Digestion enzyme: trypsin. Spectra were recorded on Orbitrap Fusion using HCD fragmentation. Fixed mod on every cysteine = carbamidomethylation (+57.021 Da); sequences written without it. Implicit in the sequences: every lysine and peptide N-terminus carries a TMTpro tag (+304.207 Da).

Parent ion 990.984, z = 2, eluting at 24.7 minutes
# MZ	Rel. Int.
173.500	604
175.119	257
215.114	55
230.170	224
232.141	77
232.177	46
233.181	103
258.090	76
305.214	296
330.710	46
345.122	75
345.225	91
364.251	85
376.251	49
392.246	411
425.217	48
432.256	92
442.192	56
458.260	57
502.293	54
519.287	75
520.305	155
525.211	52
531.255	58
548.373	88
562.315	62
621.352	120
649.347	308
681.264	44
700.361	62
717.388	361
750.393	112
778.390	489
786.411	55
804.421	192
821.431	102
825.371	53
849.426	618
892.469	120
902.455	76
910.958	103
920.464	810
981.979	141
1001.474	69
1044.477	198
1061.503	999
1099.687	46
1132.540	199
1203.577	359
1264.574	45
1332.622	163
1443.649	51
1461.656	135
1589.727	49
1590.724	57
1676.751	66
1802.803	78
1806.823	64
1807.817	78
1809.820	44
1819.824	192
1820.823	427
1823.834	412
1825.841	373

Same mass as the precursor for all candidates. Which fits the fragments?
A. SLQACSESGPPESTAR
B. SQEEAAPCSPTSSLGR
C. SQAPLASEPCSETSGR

B; SQEEAAPCSPTSSLGR. The b and y ion matches total 4 for A, 21 for B and 7 for C.

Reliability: confident
Fragment ions: 175.119 y(1), 215.114 y(2)-NH3, 232.141 y(2), 258.090 internal PC, 305.214 tag ion, 345.122 internal PCS, 345.225 y(3), 364.251 a(1), 392.246 b(1), 432.256 y(4), 502.293 b(2)-H2O, 519.287 y(5), 520.305 b(2), 531.255 y(10)²⁺, 621.352 a(3), 649.347 b(3), 700.361 y(7)-NH3, 717.388 y(7), 750.393 a(4), 778.390 b(4), 786.411 y(8)-H2O, 804.421 y(8), 821.431 a(5), 849.426 b(5), 892.469 a(6), 902.455 b(6)-H2O, 920.464 b(6), 981.979 prec-H2O²⁺, 1044.477 y(10)-NH3, 1061.503 y(10), 1132.540 y(11), 1203.577 y(12), 1264.574 b(9), 1332.622 y(13), 1443.649 y(14)-H2O, 1461.656 y(14), 1589.727 y(15), 1590.724 y(15) isotope